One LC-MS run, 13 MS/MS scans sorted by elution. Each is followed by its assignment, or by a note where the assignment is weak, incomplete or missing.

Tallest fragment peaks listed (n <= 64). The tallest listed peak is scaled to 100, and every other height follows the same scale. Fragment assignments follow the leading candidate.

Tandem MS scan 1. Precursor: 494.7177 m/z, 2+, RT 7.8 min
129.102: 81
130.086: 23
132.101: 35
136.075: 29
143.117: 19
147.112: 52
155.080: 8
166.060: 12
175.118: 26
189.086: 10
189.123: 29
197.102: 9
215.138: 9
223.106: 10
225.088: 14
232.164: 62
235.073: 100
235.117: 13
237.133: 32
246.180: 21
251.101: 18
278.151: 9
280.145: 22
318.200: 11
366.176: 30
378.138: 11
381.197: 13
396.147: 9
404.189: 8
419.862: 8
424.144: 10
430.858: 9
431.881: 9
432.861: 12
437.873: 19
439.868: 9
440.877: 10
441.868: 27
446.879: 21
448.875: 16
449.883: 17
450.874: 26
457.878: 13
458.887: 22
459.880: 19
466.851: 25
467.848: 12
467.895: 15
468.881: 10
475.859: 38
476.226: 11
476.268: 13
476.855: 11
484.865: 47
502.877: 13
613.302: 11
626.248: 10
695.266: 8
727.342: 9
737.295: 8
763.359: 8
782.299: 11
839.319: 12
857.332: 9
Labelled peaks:
y1 +L 132.10
y2 +G 189.12
b6 626.25
b9 +SSG 857.33
b7-H2O 695.27
b8-H2O 782.30
b9-H2O 839.32
a2 189.09
First choice: SEQHGSSSGL [about even]

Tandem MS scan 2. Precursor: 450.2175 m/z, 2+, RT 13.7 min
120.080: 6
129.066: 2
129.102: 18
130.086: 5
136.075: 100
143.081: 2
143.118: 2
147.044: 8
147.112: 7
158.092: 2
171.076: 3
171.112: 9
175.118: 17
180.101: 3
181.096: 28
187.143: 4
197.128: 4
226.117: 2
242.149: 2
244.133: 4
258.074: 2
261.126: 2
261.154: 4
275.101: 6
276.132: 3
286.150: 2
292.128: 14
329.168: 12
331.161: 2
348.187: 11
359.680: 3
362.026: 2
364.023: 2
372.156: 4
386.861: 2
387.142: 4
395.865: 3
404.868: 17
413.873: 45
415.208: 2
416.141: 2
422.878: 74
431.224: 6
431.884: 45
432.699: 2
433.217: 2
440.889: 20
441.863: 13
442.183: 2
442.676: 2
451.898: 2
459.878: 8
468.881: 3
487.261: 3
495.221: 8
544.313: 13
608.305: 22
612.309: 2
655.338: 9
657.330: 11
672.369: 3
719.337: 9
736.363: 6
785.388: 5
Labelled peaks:
y1 +K 147.11
y2 +N 261.15
y3 +S 348.19
y4 +M(+15.99) 495.22
y5 +I 608.31
y6 +Q 736.36
b2 +YQ 292.13
y1-H2O 129.10
y1-NH3 130.09
y3-NH3 331.16
y4-CH4SO 431.22
y6-CH4SO 672.37
y6-NH3 719.34
y6-H2O++ 359.68
b2-NH3 275.10
Y immonium 136.08
First choice: YQIM(+15.99)SNK [almost certain]
Cleavages seen: 6 of 6

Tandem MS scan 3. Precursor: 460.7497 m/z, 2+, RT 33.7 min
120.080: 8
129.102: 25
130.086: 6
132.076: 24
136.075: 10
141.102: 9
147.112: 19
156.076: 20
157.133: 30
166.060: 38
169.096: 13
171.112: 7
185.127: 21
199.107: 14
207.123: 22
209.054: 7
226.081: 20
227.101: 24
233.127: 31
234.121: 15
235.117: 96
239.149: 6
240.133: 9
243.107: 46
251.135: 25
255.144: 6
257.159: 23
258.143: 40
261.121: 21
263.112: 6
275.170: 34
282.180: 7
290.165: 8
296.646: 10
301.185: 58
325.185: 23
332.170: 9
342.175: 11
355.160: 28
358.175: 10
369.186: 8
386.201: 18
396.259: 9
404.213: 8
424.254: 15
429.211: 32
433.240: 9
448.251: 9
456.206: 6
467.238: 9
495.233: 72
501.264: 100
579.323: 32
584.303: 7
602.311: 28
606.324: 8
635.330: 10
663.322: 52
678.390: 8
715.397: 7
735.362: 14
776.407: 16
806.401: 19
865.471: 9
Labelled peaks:
y1 +H 156.08
y2 +V 255.14
y3 +N 369.19
y5 +PI 579.32
y5++ 290.17
y6 +V 678.39
b2 +NQ 243.11
b3 +V 342.18
y4-NH3++ 233.13
b2-NH3 226.08
First choice: NQVPINVH [more likely than not]

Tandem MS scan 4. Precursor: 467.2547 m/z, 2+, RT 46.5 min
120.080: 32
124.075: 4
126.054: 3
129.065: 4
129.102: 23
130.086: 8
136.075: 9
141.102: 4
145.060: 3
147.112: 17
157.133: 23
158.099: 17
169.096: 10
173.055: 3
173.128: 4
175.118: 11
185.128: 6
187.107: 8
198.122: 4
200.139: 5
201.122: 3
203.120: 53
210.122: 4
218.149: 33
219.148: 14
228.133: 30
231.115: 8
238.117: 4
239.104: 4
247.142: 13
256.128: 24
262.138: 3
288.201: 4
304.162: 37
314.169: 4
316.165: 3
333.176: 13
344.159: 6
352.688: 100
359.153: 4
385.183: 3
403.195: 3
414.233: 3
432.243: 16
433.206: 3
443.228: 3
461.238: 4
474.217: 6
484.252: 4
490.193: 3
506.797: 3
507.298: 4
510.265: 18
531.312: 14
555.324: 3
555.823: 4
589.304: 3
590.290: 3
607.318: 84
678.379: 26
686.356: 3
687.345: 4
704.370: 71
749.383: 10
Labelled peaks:
y1 +K 147.11
y2 +A 218.15
y3 +D 333.18
y4 +V 432.24
y5 +V 531.31
y6 +F 678.38
b3 +SS(-18.01)V 256.13
b4 +F 403.20
y1-H2O 129.10
y1-NH3 130.09
y2-H2O 200.14
y2-NH3 201.12
y4-H2O 414.23
b3-H2O 238.12
b4-H2O 385.18
b5-H2O 484.25
a2 129.07
a3 228.13
internal-VVD 314.17
internal-S(-18.01)VF 316.17
internal-FVVD 461.24
F immonium 120.08
First choice: SS(-18.01)VFVVDAK [about even] or S(-18.01)SVFVVDAK [about even]

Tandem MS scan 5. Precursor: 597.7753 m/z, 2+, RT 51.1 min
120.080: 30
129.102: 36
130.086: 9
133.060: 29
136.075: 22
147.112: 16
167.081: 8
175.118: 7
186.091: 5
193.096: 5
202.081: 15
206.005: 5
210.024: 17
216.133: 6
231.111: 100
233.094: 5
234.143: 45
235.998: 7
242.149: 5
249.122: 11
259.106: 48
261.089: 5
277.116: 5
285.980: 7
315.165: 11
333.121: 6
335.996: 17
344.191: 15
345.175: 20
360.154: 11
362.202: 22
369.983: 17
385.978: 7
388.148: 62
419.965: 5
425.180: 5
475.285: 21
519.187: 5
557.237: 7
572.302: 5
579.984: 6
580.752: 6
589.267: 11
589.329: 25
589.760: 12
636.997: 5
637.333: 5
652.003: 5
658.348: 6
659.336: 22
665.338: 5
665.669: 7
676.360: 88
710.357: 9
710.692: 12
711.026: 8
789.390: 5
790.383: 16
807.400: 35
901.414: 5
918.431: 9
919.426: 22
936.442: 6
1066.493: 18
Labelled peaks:
y1 +K 147.11
y2 +S 234.14
y3 +Q 362.20
y4 +L 475.29
y5 +N 589.33
y6 +S 676.36
y7 +M 807.40
y8 +E(-18.01) 918.43
b2 +EF 277.12
b3 +E(-18.01) 388.15
b4 +M 519.19
y1-H2O 129.10
y1-NH3 130.09
y2-H2O 216.13
y3-H2O 344.19
y3-NH3 345.18
y5-NH3 572.30
y6-H2O 658.35
y6-NH3 659.34
y7-H2O 789.39
b2-H2O 259.11
a2 249.12
a3 360.15
internal-SN 202.08
internal-LQ 242.15
internal-SNL 315.17
internal-MSN 333.12
F immonium 120.08
First choice: EFE(-18.01)MSNLQSK [about even] or E(-18.01)FEMSNLQSK [about even]

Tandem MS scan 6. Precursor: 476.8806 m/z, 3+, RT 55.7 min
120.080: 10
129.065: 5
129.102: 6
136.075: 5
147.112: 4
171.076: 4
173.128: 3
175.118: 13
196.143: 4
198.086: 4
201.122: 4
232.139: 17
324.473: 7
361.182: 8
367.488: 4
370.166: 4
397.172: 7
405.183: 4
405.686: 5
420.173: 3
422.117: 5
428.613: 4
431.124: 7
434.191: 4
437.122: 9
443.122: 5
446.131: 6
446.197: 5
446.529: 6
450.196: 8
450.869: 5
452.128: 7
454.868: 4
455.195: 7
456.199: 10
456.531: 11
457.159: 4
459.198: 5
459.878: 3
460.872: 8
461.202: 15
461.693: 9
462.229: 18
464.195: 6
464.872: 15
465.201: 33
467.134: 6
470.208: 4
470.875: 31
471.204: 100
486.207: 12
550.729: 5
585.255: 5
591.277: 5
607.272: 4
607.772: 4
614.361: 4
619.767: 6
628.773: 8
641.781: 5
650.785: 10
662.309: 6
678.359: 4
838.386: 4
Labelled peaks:
y1 +R 175.12
y2 +G 232.14
y3 +E 361.18
y4 +T 462.23
y5 +E 591.28
y6 +A 662.31
y10++ 550.73
y10+++ 367.49
y11++ +L 607.27
y11+++ 405.18
y12++ +S 650.79
y12-H2O++ 641.78
b2-H2O 198.09
p-H2O+++ 470.88
p-NH3+++ 471.20
internal-SL-CO 173.13
internal-SL 201.12
y11++ 13C 607.77
First choice: QSLEASLAETEGR and a potassium ion in place of a proton (+37.956 Da), position not fixed by the fragments [highly likely]

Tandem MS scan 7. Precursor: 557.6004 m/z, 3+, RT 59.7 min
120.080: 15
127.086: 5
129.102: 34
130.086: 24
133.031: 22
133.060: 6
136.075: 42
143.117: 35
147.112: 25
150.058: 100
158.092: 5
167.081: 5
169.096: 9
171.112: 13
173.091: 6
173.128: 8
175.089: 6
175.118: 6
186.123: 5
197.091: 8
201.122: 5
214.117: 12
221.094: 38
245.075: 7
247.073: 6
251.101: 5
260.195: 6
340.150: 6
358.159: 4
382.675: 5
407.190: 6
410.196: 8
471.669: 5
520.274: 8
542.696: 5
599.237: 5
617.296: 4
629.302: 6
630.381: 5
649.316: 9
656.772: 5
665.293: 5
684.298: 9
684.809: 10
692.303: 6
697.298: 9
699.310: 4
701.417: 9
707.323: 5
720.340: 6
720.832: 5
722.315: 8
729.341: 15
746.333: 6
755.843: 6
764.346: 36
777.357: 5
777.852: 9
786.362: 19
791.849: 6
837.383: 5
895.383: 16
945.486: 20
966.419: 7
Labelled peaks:
y1 +K 147.11
y2 +I 260.20
y11++ 629.30
y13++ +AE 729.34
y14++ +N 786.36
b2 +VN 214.12
y1-H2O 129.10
y1-NH3 130.09
y13-H2O++ 720.34
y13-NH3++ 720.83
y14-H2O++ 777.36
y14-NH3++ 777.85
b2-NH3 197.09
a2 186.12
First choice: VNAESTENNSLLTIK with a calcium ion in place of two protons (+37.947 Da); the site is not settled [about even]

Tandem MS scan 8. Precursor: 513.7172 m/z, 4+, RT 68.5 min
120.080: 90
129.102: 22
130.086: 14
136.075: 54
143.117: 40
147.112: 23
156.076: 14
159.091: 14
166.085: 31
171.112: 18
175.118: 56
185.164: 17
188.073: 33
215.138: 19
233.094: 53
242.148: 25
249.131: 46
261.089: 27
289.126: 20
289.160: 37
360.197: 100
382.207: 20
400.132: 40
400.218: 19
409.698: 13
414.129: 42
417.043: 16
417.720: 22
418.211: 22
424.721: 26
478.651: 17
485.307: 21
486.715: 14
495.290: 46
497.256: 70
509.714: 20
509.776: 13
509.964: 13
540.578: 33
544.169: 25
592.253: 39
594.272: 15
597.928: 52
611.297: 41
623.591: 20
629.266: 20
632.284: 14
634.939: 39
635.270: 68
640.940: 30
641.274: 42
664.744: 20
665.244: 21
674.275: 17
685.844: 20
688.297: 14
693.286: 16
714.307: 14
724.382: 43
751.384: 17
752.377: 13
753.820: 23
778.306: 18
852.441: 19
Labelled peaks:
y1 +R 175.12
y2 +N 289.16
y3 +A 360.20
y4 +H 497.26
y4++ 249.13
y5 +N 611.30
y6 +L 724.38
y7 +Q 852.44
y10++ +ME(+37.95)I 632.28
y12++ +NE 753.82
y13+++ +L 540.58
y15+++ +GD 597.93
y16+++ +E 640.94
b2 +ME 261.09
y5-NH3 594.27
y7-NH3++ 418.21
a2 233.09
y16+++ 13C 641.27
First choice: MEGDLNEMEIQLNHANR with a calcium ion in place of two protons (+37.947 Da) (unlocalised) [highly likely]

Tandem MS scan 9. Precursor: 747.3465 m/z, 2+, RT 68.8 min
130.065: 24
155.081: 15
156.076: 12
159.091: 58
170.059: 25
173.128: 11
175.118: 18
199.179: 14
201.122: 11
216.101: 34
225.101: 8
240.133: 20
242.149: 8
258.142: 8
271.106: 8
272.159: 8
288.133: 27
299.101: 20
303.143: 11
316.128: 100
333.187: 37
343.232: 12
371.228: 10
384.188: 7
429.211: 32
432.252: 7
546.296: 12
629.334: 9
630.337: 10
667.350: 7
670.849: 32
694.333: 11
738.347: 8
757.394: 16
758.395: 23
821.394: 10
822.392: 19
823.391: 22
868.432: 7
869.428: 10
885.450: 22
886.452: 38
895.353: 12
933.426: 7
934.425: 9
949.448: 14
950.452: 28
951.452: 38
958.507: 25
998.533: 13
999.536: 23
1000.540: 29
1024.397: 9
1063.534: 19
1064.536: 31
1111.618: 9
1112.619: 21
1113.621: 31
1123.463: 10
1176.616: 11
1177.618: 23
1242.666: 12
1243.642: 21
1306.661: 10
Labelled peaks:
y1 +H 156.08
y2 +F 303.14
y7 895.35
y8 +E 1024.40
y9 +V 1123.46
b2 +VT 201.12
b3 +G 258.14
b4 +L 371.23
b3-H2O 240.13
a2 173.13
a4 343.23
First choice: VTGLVEGNEYEFH [highly likely]
Cleavages seen: 7 of 12

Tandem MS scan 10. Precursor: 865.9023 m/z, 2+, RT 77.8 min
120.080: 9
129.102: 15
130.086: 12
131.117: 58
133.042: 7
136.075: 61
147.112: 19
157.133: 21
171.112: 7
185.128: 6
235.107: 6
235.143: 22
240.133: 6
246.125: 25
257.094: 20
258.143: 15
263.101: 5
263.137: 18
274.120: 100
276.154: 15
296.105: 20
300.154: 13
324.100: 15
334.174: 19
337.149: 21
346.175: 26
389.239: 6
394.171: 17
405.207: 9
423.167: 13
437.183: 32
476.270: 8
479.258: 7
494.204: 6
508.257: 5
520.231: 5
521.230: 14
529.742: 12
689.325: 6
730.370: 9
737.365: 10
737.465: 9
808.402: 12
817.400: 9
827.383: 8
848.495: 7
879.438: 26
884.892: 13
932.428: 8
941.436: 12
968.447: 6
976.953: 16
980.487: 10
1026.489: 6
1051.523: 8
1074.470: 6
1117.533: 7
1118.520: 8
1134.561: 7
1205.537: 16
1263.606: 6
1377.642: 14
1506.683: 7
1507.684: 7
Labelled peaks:
y1 +K 147.11
y4 +GSN 405.21
y5 +D 520.23
y7 +PL 730.37
y8 +S 817.40
y9 +D 932.43
y11 +SW 1205.54
y1-H2O 129.10
y1-NH3 130.09
b3-H2O 337.15
b4-H2O 394.17
y5 13C 521.23
First choice: EPQGISWDSPLDGSNK picked at isotope +1 [highly likely]
Cleavages seen: 7 of 15

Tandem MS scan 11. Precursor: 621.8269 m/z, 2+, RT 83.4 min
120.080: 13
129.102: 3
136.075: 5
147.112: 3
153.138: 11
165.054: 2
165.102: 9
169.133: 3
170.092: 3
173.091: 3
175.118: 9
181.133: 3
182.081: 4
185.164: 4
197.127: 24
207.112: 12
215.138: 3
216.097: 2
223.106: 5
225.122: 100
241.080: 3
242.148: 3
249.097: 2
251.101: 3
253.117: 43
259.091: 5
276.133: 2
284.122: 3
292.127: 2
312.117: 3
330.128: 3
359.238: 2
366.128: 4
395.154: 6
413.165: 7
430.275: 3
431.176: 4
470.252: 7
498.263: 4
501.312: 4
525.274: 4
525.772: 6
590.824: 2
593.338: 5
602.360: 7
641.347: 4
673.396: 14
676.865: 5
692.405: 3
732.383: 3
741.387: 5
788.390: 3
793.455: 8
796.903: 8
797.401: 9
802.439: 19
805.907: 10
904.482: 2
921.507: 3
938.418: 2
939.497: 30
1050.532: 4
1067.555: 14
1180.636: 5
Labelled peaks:
y1 +R 175.12
y5 593.34
y6 +V 692.41
y7 +T 793.46
y8 +Q 921.51
y8-NH3 904.48
F immonium 120.08
First choice: SSFQTVSALFR [more likely than not]

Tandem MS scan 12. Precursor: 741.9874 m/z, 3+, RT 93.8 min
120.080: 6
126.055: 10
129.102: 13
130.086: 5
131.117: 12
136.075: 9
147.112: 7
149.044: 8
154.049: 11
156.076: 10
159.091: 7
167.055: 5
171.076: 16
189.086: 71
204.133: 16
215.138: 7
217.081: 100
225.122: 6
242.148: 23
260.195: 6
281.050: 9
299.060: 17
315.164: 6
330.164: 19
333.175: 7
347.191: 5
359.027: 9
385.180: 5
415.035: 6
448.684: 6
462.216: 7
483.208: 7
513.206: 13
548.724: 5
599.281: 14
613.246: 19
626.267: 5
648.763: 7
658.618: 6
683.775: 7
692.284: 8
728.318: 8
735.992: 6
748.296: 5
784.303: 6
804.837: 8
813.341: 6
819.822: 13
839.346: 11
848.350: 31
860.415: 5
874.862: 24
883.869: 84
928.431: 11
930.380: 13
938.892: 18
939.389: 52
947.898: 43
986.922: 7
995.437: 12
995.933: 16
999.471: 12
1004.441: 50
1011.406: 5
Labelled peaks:
y1 +K 147.11
y2 +G 204.13
y3 +E 333.18
y4 +E 462.22
y5 +H 599.28
y6 +E 728.32
y8 +SL 928.43
y9 +A 999.47
y12++ +E(+37.95)AE 683.78
y13++ +E 748.30
y14++ +L 804.84
y15++ +S 848.35
y16++ +A 883.87
y17++ +Q 947.90
y18++ +L 1004.44
b2 +SE 217.08
b3 +L 330.16
y1-H2O 129.10
y1-NH3 130.09
y3-H2O 315.16
y15-H2O++ 839.35
y16-H2O++ 874.86
y17-H2O++ 938.89
y17-NH3++ 939.39
y18-H2O++ 995.44
y18-NH3++ 995.93
a2 189.09
internal-LQ 242.15
First choice: SELQASLEEAEASLEHEEGK with a calcium ion in place of two protons (+37.947 Da); the site is not settled [highly likely]

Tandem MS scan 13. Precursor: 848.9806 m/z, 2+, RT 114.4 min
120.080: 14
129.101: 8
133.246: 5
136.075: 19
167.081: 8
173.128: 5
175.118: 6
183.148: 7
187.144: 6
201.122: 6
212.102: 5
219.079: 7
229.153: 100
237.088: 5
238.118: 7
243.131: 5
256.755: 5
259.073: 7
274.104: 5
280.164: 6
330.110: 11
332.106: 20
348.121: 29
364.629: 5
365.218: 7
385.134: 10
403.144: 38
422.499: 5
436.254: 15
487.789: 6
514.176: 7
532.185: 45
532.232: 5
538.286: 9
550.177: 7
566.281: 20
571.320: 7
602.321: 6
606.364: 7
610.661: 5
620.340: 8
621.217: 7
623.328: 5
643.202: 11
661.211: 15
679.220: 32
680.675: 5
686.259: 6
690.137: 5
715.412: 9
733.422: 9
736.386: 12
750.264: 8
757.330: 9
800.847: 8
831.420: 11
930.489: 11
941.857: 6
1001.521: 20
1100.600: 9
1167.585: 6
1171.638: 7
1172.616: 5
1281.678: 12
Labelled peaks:
y2 +PL 229.15
b4 365.22
b7 +EEI 736.39
b9 +PP 930.49
b10 +A 1001.52
b11 +V 1100.60
b12 +A 1171.64
internal-PPAVA 436.25
internal-PPEEI 566.28
First choice: AVPPEEIPPAVAPSIPL [more likely than not]

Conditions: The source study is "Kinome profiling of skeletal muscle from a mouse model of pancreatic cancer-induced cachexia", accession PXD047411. The material is from Mus musculus. The study examines how pancreatic cancer-induced cachexia changes the active kinome of skeletal muscle. Mice received orthotopic pancreatic cancer cells or a sham surgery. Quadriceps muscle was collected when tumour-bearing mice showed cachexia and was profiled by kinase inhibitor bead enrichment and LC-MS/MS. The sample: strain: C57BL/6J; material: quadriceps muscle; extract: multiplexed kinase inhibitor bead enrichment. Protease used: trypsin. Setup: Q Exactive HF, HCD.